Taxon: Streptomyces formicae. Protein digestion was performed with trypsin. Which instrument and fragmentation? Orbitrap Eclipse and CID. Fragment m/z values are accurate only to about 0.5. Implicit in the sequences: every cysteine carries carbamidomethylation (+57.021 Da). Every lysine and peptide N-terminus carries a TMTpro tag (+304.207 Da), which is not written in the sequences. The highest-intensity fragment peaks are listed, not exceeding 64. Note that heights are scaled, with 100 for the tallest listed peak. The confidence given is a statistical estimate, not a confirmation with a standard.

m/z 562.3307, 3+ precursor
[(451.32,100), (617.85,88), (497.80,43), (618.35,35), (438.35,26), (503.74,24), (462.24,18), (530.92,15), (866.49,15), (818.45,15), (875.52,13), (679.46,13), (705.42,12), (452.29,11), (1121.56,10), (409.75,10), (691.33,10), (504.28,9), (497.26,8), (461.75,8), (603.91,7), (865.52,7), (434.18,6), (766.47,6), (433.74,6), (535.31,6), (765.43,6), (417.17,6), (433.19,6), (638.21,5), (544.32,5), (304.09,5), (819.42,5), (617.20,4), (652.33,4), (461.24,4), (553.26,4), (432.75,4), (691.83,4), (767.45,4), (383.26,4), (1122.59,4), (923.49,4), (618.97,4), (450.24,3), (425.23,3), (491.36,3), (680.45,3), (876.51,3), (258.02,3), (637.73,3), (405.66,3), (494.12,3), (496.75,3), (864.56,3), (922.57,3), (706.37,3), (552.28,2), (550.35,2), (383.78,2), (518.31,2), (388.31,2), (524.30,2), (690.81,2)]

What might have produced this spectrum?
ATDILGMDIK
Chance of being right: 99%

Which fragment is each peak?
409.75 b5^2; 438.35 b6^2; 451.32 y1; 452.29 y1 M+1; 503.74 b7^2; 617.85 b9^2; 679.46 y3; 680.45 y3 M+1; 705.42 b4; 706.37 b4 M+1; 818.45 b5; 819.42 b5 M+1; 875.52 b6; 876.51 b6 M+1; 1121.56 b8; 1122.59 b8 M+1

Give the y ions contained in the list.
y1 and y3.

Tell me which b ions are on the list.
b4, b5, b6, b7, b8 and b9.

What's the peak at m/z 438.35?
m/z: 438.35 | Ion: b6^2 | Description: the first 6 residues (ATDILG), charge 2+

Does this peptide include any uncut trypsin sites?
Zero missed sites.